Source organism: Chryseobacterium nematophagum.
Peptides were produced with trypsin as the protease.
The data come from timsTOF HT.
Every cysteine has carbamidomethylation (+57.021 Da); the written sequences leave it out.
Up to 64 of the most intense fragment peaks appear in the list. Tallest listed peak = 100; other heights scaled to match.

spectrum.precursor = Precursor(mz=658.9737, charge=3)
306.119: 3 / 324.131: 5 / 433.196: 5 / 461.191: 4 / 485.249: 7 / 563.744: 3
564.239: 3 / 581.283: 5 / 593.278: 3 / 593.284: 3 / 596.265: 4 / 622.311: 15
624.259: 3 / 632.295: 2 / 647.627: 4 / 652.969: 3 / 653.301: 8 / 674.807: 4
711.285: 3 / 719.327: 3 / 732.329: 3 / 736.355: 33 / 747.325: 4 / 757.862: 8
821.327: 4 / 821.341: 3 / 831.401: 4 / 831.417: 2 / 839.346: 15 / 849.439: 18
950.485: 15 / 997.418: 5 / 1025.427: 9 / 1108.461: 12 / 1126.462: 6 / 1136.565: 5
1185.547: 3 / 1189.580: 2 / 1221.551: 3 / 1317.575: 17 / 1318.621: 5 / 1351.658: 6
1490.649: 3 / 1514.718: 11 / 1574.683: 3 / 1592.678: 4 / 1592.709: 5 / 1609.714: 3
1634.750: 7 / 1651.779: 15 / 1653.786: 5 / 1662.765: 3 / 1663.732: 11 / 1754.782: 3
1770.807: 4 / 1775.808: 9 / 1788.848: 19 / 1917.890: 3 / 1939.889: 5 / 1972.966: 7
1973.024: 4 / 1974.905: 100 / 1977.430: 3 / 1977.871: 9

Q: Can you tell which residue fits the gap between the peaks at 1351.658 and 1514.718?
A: The residue mass of tyrosine (Y) is 163.063, which matches the gap of 163.060.

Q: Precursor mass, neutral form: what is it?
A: Evaluating 3 × (m/z − 1.00728) gives 1973.899 Da.

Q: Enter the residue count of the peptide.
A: 15 residues in total.

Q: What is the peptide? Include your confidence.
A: GEHHYSQWTINHFYR, confident, 99%

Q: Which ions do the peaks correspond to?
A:
b3-H2O	306.119
b3	324.131
a4	433.196
b4	461.191
y3	485.249
b9++	563.744
y4	622.311
b5	624.259
precursor-H2O+++	652.969
precursor-NH3+++	653.301
b6	711.285
y5-NH3	719.327
y5	736.355
y11++	757.862
b7-H2O	821.327
b7	839.346
y6	849.439
y7	950.485
b8	1025.427
b9-H2O	1108.461
b9	1126.462
y8	1136.565
b10-H2O	1221.551
y10	1351.658
b12	1490.649
y11	1514.718
y12-NH3	1634.750
y12	1651.779
y13	1788.848
y14	1917.890
precursor	1974.905

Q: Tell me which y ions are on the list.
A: y3, y4, y5, y6, y7, y8, y10, y11, y12, y13 and y14.

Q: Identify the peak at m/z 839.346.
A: The signal at m/z 839.346 corresponds to b7, namely the first 7 residues (GEHHYSQ), charge 1+.

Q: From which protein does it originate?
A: Glycoside hydrolase family 97 protein (D1632_09160, A0A3M7LCK0), residues 469 to 483.

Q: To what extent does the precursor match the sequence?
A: The theoretical value, m/z 658.9713, yields a relative error of +3.6 ppm.